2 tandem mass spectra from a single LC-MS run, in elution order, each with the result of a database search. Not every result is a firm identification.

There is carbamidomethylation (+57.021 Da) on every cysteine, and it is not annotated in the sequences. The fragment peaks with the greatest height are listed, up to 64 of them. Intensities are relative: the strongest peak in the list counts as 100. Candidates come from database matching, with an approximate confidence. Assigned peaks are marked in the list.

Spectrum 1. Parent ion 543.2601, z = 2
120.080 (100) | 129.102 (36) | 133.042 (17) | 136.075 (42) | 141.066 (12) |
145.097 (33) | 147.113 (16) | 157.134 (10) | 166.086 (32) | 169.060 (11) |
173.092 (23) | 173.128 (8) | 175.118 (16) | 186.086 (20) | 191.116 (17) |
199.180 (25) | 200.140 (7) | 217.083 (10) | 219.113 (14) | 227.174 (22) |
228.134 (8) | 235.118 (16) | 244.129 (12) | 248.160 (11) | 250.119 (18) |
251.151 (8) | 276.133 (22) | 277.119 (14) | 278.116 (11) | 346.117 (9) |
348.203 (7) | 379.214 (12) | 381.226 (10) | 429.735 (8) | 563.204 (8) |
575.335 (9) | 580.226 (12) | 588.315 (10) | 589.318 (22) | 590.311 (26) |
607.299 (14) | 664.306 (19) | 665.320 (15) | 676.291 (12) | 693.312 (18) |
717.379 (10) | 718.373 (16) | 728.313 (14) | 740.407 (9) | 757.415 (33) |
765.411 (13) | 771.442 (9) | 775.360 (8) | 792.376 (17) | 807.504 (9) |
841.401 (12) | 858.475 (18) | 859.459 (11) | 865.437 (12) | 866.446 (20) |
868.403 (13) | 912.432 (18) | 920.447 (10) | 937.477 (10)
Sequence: none found

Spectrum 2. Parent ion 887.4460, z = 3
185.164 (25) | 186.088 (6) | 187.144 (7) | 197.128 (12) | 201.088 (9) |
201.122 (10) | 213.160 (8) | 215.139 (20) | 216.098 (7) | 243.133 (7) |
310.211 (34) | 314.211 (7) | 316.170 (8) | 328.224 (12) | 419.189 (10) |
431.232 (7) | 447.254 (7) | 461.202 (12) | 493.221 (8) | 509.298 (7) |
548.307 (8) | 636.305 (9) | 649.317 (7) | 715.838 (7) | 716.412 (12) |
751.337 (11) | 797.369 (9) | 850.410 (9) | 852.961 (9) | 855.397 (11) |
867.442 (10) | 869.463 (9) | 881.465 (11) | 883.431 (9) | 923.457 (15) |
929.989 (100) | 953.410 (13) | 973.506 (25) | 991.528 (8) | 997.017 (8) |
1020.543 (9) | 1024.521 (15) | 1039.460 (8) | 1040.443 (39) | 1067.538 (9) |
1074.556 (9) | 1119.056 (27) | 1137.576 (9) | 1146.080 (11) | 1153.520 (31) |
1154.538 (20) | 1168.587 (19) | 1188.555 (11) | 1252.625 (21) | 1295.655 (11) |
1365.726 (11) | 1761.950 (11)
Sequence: unknown

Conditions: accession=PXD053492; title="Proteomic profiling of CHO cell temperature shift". The sample material stems from Cricetulus griseus. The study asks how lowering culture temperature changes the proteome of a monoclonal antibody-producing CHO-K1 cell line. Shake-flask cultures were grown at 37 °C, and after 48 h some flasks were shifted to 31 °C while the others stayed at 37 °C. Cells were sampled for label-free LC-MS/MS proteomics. Conditions of this sample: strain: CHO-K1 (monoclonal antibody producing); material: cells; medium: SFM-II; treatment: temperature shift to 31 °C. Protease: trypsin. Acquired on Orbitrap Eclipse with HCD.